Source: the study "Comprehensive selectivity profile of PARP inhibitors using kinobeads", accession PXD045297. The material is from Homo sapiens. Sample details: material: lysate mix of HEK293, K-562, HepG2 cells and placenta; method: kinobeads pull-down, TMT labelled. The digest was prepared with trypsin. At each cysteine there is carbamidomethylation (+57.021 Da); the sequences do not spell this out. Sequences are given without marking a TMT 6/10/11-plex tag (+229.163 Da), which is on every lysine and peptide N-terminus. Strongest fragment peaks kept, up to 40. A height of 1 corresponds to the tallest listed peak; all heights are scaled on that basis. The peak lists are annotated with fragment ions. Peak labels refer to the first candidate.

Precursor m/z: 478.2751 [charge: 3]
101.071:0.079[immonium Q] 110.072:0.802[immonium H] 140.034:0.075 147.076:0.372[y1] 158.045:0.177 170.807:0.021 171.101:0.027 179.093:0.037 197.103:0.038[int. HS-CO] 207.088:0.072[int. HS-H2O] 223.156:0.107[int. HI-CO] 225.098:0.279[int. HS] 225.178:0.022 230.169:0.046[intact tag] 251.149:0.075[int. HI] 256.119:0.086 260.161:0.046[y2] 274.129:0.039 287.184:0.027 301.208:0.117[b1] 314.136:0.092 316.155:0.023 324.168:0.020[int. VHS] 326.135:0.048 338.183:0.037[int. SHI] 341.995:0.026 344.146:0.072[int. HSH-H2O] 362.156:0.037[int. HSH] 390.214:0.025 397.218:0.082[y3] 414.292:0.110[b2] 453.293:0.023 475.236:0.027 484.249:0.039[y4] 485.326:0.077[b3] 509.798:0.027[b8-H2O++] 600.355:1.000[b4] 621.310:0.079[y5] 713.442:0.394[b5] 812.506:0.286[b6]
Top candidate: ALADLVHSHIQ (0.99)
Mods: only the fixed ones
Theoretical neutral mass: 1431.8037 Da
Precursor mass error: -0.2 ppm
Share of listed intensity explained: 85%
Bond coverage: 10 of 10
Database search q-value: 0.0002
Protein: Ferrochelatase, mitochondrial (FECH, P22830)
Residues: 380-390
Neutral mass: 1431.803 Da
Specificity: one end was not made by the enzyme
Order not fixed by the main ion series: none